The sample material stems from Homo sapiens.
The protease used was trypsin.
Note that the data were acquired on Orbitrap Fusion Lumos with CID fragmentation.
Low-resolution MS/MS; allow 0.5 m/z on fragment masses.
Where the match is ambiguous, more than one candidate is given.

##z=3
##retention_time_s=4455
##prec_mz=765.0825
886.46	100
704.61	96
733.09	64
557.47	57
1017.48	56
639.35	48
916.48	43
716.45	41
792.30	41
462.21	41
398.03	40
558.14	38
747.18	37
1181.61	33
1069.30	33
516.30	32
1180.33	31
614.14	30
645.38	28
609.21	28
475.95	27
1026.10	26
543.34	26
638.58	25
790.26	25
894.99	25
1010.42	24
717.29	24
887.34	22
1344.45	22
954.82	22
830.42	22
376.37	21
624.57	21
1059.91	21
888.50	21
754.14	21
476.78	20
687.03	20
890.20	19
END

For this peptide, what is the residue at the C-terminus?
Arginine [R].

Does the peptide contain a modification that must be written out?
Yes. Mods: a TMT 6/10/11-plex tag on K2.

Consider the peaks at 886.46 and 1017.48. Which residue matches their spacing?
The gap equals 131.02 and corresponds to methionine (M), which has a residue mass of 131.04.

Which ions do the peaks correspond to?
ion	m/z
y_4	516.30
y_5	645.38
y_6	716.45
y_8	886.46
y_9	1017.48
b_6^2	475.95
b_7^2	557.47
b_9^2	704.61
b_10^2	733.09
b_15^2	1010.42
b_16^2	1059.91
y_6 iso1	717.29
y_8 iso1	887.34

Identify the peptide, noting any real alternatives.
TK(tmt)YSLQYYMGLAEELVR (confidence 90%)

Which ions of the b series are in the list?
b6, b7, b9, b10, b15 and b16.